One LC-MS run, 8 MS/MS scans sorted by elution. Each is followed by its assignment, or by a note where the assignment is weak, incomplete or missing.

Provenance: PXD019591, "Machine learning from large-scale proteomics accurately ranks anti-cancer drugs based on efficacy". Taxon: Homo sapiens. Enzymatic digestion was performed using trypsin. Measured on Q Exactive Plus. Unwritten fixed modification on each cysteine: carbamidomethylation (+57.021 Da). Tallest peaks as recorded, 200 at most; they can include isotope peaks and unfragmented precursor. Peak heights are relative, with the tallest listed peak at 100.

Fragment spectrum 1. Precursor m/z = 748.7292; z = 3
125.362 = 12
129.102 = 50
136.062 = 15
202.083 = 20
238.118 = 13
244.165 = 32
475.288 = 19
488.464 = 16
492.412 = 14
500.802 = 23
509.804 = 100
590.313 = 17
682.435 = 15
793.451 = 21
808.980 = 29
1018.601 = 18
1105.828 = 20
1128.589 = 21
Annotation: y2 +PK 244.165, y7 682.435, y10^2+ +PAV 475.288, b2 +NS 202.083, b11 1128.589, y1-H2O 129.102, y11-H3PO4 1018.601, y11-H3PO4^2+ 509.804
Plausible peptides:
  NSSNKPAVTTKS[+79.9663]PAVKPAAAPK, probability 55%

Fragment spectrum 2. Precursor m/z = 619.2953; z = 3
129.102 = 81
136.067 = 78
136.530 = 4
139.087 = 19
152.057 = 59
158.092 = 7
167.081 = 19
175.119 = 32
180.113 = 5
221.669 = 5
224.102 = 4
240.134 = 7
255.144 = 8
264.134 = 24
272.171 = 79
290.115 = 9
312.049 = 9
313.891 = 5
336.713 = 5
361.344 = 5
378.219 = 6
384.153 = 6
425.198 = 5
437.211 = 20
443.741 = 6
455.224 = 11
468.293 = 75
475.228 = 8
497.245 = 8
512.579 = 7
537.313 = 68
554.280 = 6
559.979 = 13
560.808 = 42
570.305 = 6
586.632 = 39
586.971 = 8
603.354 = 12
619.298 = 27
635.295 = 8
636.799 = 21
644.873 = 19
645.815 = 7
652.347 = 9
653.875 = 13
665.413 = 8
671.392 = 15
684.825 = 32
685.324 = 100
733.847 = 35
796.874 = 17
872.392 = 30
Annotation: y1 +R 175.119, y2 +P 272.171, y4 +PV 468.293, y5 +S[+79.9663] 635.295, y10^2+ 554.280, y12^2+ +PV 652.347, y1-NH3 158.092, y2-NH3 255.144, y5-H3PO4 537.313, y6-H3PO4 665.413, y12-H3PO4^2+ 603.354, y13-H2O^2+ 733.847, b5-H3PO4 455.224, b13-H3PO4^2+ 645.815, parent-H3PO4^3+ 586.632, parent^3+ 619.298, parent-H3PO4^3+ iso1 586.971
Plausible peptides:
  GGEKT[+79.9663]PVSGSLKS[+79.9663]PVPR, probability 90%
Mods: phosphorylation on T5 and phosphorylation on S13
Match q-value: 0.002

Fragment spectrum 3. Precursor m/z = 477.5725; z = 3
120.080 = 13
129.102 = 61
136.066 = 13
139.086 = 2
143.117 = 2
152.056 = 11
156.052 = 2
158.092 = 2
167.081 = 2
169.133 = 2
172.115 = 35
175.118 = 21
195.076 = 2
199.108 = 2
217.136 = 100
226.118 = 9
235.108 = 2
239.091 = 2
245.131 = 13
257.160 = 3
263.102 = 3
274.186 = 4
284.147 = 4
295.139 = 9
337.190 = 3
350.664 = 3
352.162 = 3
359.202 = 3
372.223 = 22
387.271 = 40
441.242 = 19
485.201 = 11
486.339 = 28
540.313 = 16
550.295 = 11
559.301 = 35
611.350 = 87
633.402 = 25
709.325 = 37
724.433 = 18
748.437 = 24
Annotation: y1 +R 175.118, y2 +V 274.186, y3 +I 387.271, y4 +V 486.339, y5 +F 633.402, y6 +D 748.437, y1-NH3 158.092, y2-NH3 257.160, y10-H3PO4^2+ 559.301, b2-NH3 199.108, b7-H3PO4^2+ 350.664, Imm-F 120.080
Plausible peptides:
  SKGS[+79.9663]DKDFVIVR, probability 95%
Mods: phosphorylation on S4

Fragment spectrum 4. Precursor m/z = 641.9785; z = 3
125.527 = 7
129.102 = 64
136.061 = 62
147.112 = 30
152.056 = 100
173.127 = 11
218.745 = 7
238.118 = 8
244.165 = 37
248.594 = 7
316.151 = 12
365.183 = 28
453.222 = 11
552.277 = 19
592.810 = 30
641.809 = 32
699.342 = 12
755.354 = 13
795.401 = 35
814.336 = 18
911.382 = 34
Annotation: y1 +K 147.112, y2 +P 244.165, y8 814.336, y9 +P 911.382, y14^2+ 755.354, b3 +ISD 316.151, b5 +VH 552.277, b6 +F 699.342, y1-H2O 129.102, a2 173.127
Plausible peptides:
  ISDVHFSVKPSASASS[+79.9663]PK, probability 50%
  ISDVHFSVKPSAS[+79.9663]ASSPK, probability 15%
  ISDVHFSVKPS[+79.9663]ASASSPK, probability 15%
  ISDVHFSVKPSASAS[+79.9663]SPK, probability 10%
The doubt is over which residue is modified.

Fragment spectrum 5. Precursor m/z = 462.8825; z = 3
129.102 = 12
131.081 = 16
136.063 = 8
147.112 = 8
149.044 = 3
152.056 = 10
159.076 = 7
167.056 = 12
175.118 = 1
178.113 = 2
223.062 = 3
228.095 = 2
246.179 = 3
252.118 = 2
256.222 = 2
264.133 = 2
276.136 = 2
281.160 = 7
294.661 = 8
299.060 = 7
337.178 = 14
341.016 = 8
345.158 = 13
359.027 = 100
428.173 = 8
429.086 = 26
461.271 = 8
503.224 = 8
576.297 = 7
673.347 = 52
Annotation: y1 +K 147.112, y2 +V 246.179, y4 +NT 461.271, y5 +D 576.297, y6 +P 673.347, y6^2+ 337.178, b2 +SA 159.076, y1-H2O 129.102, b3-H3PO4 228.095, b5-H3PO4 503.224, b5-H3PO4^2+ 252.118, a2 131.081, internal-PDNT 428.173
Plausible peptides:
  SAS[+79.9663]M[+15.9949]KLPDNTVK, probability 75%
  S[+79.9663]ASM[+15.9949]KLPDNTVK, probability 20%
The doubt is over which residue is modified.

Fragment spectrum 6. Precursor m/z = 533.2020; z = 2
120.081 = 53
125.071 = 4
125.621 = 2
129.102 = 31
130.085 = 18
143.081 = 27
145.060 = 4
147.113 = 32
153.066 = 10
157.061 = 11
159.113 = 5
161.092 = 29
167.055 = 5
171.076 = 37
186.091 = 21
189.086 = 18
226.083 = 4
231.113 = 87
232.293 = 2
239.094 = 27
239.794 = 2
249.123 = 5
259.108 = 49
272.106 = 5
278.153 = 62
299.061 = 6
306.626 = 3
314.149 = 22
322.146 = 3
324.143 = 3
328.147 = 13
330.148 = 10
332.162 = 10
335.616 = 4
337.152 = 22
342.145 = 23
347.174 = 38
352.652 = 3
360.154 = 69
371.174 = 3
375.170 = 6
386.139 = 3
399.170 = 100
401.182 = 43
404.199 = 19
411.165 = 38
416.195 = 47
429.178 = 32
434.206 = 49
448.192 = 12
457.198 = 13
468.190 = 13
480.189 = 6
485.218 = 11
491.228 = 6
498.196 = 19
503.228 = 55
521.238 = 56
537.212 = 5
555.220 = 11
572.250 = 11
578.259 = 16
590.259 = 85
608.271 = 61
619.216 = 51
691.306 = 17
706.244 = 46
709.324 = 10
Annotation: y1 +K 147.113, y2 +M 278.153, y5 +SSS[+79.9663] 619.216, y6 +S 706.244, b2 +[-17.0265]-QF 259.108, b3 +T 360.154, y1-H2O 129.102, y1-NH3 130.085, y3-H3PO4 347.174, y4-H3PO4 434.206, y5-H3PO4 521.238, y6-H3PO4 608.271, y7-H3PO4 709.324, b3-H2O 342.145, b4-H2O 429.178, a2 231.113, a3 332.162, internal-TS-CO 161.092, internal-TS-H2O 171.076, internal-TS 189.086, internal-FT 249.123, Imm-F 120.081
Plausible peptides:
  [-17.0265]-QFTSSSS[+79.9663]MK, probability 90%
Mods: cyclisation to pyroglutamate on the N-terminus and phosphorylation on S7

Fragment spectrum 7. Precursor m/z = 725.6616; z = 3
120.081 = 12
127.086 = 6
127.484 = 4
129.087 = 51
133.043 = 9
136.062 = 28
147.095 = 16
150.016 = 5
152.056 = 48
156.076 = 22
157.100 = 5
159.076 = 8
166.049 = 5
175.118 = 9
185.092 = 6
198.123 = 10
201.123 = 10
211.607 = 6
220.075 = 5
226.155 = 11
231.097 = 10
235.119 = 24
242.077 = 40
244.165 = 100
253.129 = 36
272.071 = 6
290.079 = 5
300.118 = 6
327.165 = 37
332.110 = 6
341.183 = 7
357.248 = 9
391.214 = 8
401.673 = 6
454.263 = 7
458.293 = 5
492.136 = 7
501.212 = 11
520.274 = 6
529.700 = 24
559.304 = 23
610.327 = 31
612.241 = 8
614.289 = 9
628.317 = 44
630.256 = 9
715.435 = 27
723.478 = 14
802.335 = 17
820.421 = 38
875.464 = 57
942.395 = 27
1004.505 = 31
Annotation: y2 +PK 244.165, y3 +I 357.248, y4 +T 458.293, y7 +SGL 715.435, y8 +C 875.464, y9 +E 1004.505, y10^2+ +I 559.304, b2 +AS 159.076, b9^2+ 529.700, y2-H2O 226.155, Imm-C(cam) 133.043
Plausible peptides:
  ASSKICS[+79.9663]EDIECSGLTIPK, probability 40%
  ASS[+79.9663]KICSEDIECSGLTIPK, probability 40%
  AS[+79.9663]SKICSEDIECSGLTIPK, probability 10%
The doubt is over which residue is modified.

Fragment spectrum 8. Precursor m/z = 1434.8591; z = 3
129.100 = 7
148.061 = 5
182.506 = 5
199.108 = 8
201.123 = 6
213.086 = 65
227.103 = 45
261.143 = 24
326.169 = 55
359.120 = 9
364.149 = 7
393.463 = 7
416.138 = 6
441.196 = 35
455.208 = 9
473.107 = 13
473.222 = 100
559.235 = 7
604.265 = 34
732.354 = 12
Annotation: y1 +E 148.061, y2 +L 261.143, y4 +PD 473.222, y5 +M 604.265, y6 +K 732.354, b3 +FSE 364.149, y4-H2O 455.208, internal-PE-CO 199.108, internal-PD 213.086, internal-PE 227.103, internal-DLP 326.169, internal-GGDE 359.120, internal-PEVD 441.196
Plausible peptides:
  FSEM[+15.9949]MNNMGGDEDVDLPEVDGADDDSQDS[+79.9663]DDEKMPDLE, probability 20%
  FSEMMNNM[+15.9949]GGDEDVDLPEVDGADDDS[+79.9663]QDSDDEKMPDLE, probability 15%
  FSEMM[+15.9949]NNMGGDEDVDLPEVDGADDDS[+79.9663]QDSDDEKMPDLE, probability 15%
  FSEM[+15.9949]MNNMGGDEDVDLPEVDGADDDS[+79.9663]QDSDDEKMPDLE, probability 10%
The doubt is over which residue is modified.